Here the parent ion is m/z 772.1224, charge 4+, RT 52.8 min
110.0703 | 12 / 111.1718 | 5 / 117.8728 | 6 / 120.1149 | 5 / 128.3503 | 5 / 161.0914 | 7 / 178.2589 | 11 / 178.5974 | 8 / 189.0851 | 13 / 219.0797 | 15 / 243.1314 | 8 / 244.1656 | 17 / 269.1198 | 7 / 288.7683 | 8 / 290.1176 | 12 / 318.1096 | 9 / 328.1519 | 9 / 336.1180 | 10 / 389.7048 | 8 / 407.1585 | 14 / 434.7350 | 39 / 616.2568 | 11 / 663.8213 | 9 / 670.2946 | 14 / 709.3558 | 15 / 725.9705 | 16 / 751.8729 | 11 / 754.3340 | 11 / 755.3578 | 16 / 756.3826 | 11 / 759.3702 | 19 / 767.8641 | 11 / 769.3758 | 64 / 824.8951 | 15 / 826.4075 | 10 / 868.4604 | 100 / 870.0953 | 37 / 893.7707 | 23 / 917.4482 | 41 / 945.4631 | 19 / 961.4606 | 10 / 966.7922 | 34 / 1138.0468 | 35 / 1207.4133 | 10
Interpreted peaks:
868.4604	y9
434.7350	y9^2
663.8213	y13^2
769.3758	y15^2 +PN
961.4606	y18^2 +QQQ
1138.0468	y21^2 +PQQ
870.0953	y24^3 +PVH
893.7707	y25^3 +A
917.4482	y26^3 +A
189.0851	b2 +ST
336.1180	b3 +M(+15.99)
407.1585	b4 +A
824.8951	y16-NH3^2
318.1096	b3-H2O
161.0914	a2
767.8641	prec-NH3^4
219.0797	internal-M(+15.99)A
290.1176	internal-M(+15.99)AA
670.2946	internal-PNAYSH
110.0703	H immonium
Peptide: STM(+15.99)AAPVHPQQQQQPNAYSHPPAAGAQTR
P(correct): 0.90
PTMs: oxidation on M3 | Chemical formula: C130H201N43O43S | Mass error: +0.7 ppm | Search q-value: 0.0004 | Measured neutral mass: 3084.460 Da | Stretches of unproven order: S1-T2, P6-H8, P9-Q11, P15-N16, A17-H20, P21-R29

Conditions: Conditions of this sample: organism: Saccharomyces cerevisiae. The proteins underwent trypsin digestion. The fragments were produced by HCD.